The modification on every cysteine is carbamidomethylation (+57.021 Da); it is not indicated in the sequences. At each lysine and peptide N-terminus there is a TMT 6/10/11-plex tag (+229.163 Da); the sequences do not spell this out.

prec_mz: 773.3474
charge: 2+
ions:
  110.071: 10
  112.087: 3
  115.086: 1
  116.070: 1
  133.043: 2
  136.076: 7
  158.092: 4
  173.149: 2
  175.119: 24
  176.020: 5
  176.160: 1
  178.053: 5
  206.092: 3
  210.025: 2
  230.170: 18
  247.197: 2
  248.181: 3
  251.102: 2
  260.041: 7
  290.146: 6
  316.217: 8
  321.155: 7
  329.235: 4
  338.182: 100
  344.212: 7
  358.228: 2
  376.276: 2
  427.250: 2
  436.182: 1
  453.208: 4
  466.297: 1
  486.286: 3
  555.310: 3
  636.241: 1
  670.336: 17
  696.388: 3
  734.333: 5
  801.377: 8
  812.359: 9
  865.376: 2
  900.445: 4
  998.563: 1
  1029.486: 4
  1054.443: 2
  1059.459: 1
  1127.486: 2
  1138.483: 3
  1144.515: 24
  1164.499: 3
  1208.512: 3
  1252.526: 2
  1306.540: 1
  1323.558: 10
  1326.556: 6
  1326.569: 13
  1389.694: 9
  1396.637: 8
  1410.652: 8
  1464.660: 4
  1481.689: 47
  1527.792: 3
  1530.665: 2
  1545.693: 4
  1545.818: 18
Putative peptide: NM[Oxidation]QDMVEDYR
Confidence: firm, 99%
Calculated monoisotopic mass: 1544.6802 Da | Error: +0.0 ppm | Matched intensity: 57% | Bond coverage: 6 of 9 | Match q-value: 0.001 | Protein: Keratin, type II cytoskeletal 1 (KRT1, P04264) | Taxon: Homo sapiens
Peak labels: 338.182: y2, 1144.515: b8-CH4SO, 175.119: y1, 230.170: whole tag, 670.336: b4-CH4SO, 812.359: y6, 801.377: b5-CH4SO, 316.217: a1, 321.155: y2-NH3, 344.212: b1, 136.076: immonium Y, 734.333: b4, 1029.486: b7-CH4SO, 158.092: y1-NH3, 1545.693: p, 453.208: y3, 900.445: b6-CH4SO, 112.087: immonium R-NH3, 1138.483: y9-CH4SO, 555.310: b3-CH4SO, 1208.512: b8, 427.250: b2-CH4SO, 865.376: b5, 436.182: y3-NH3

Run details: The origin of the sample is Homo sapiens. Sample conditions: material: esophageal biopsy; multiplexed: Barrett's esophagus, paired adjacent normal and non-Barrett's control biopsies. Proteins were digested with trypsin. Recorded on Q Exactive HF-X. The software merged each recognised isotope cluster into one peak at charge 1.